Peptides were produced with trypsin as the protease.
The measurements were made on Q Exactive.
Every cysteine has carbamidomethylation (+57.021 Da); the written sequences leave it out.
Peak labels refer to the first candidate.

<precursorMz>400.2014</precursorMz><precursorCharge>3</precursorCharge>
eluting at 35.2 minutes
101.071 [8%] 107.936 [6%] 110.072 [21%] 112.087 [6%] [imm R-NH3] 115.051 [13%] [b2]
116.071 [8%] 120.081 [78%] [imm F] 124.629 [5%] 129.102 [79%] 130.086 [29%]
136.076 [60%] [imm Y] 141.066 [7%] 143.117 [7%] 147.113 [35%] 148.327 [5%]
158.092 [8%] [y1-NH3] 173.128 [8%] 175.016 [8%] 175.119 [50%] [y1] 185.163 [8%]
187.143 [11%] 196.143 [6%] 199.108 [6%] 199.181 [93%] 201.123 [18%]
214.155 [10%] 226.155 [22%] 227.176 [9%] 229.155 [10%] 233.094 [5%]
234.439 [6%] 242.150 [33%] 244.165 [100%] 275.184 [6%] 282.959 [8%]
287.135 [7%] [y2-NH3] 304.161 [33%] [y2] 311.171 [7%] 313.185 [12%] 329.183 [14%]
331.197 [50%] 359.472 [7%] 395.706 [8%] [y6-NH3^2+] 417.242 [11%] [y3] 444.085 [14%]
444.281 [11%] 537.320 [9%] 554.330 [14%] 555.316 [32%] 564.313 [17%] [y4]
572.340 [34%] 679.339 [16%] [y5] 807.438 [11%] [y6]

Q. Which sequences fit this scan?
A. {"GGNYKDFIER": "near certain"}

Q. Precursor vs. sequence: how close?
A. The error is +3.8 ppm relative to the theoretical m/z of 400.1999.